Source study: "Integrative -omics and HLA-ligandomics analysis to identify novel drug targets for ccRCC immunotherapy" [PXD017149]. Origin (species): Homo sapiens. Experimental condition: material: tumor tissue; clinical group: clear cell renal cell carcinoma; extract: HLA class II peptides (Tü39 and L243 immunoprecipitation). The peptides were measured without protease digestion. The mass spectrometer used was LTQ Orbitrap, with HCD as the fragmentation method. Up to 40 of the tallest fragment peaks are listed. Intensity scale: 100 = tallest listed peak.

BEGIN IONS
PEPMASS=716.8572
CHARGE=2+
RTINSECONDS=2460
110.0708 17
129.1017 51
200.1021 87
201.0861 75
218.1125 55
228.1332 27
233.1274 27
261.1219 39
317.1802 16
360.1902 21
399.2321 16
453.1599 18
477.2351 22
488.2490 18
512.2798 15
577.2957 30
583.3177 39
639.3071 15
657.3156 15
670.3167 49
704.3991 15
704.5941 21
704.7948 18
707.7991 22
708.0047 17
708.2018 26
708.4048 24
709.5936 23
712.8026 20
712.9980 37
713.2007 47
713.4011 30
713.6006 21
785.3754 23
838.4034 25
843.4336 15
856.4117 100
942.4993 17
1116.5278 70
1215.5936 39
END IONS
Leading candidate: ADSPSKAGAAPYVQA
Match confidence: 90%
PTMs: none
Chemical formula: C62H97N17O22
Theoretical neutral mass: 1431.6994 Da
Backbone bonds with an ion: 6 of 14
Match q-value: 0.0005
Species: Homo sapiens
Annotated peaks: 200.1021 y2-H2O | 201.0861 y2-NH3 | 218.1125 y2 | 317.1802 y3 | 360.1902 int(PYV) | 477.2351 b11^2+ | 488.2490 int(PYVQ) | 512.2798 int(PSKAGA) | 577.2957 y5 | 639.3071 b7-H2O | 657.3156 b7 | 785.3754 b9 | 838.4034 b10-H2O | 856.4117 b10 | 1116.5278 b12 | 1215.5936 b13